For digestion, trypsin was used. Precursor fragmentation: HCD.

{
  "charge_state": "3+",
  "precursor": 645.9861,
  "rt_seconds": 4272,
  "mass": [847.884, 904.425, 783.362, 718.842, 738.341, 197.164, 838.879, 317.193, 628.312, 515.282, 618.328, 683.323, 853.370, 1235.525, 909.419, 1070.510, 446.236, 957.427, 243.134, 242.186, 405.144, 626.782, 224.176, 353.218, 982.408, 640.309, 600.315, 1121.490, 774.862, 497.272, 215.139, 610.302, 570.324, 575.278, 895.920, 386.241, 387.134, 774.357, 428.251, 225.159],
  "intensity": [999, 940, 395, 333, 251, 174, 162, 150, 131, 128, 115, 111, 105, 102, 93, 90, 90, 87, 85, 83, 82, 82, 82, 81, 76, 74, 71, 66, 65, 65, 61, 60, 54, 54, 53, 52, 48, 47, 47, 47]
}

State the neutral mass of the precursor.
(m/z − 1.00728) × 3 = 1934.936 Da.

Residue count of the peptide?
The peptide is 16 residues long.

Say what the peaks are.
317.19 = y3, 446.24 = y4, 575.28 = y5, 738.34 = y6, 853.37 = y7, 982.41 = y8, 626.78 = y10++, 683.32 = y11++, 718.84 = y12++, 783.36 = y13++, 847.88 = y14++, 904.43 = y15++, 242.19 = b2, 1121.49 = y9-NH3, 1235.53 = y10-NH3, 774.36 = y13-H2O++, 838.88 = y14-H2O++, 895.92 = y15-NH3++, 224.18 = b2-H2O, 225.16 = b2-NH3, 353.22 = b3-H2O, 640.31 = parent-NH3+++, 215.14 = internal-LE-CO, 243.13 = internal-LE, 774.86 = y13-H2O++ isotope

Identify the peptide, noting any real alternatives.
- KLEEAINREDYEEAAR: 99%

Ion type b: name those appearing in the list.
b2.